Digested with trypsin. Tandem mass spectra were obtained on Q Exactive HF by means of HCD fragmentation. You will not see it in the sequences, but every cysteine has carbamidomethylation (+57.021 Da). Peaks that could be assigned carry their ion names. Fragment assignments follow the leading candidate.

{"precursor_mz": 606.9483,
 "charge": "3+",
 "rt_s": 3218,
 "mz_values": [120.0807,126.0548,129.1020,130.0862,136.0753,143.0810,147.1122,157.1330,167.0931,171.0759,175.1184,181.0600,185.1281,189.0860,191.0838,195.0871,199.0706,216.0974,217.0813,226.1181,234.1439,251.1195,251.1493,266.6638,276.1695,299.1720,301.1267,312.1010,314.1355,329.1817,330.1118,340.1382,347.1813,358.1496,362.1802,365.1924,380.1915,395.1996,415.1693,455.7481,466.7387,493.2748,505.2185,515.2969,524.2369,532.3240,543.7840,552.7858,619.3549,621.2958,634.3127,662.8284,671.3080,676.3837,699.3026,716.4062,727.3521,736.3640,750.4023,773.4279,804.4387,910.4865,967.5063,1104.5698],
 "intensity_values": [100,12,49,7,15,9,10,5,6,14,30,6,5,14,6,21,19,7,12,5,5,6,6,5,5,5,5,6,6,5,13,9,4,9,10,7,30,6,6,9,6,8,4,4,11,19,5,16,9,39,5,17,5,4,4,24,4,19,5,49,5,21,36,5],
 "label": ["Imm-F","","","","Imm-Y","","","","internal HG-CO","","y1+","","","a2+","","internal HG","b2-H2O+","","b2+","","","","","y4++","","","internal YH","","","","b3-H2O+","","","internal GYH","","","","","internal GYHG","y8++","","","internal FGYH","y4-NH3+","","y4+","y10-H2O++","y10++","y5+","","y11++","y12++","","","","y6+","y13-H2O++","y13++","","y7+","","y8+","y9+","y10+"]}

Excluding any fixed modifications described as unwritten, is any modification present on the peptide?
No, none to report.

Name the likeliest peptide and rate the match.
ESMFGYHGHGPSPFLR, near certain, 99%

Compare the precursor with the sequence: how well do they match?
m/z calculated: 606.9509. Resulting error: -4.2 ppm.

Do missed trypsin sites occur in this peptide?
Missed cleavages: none.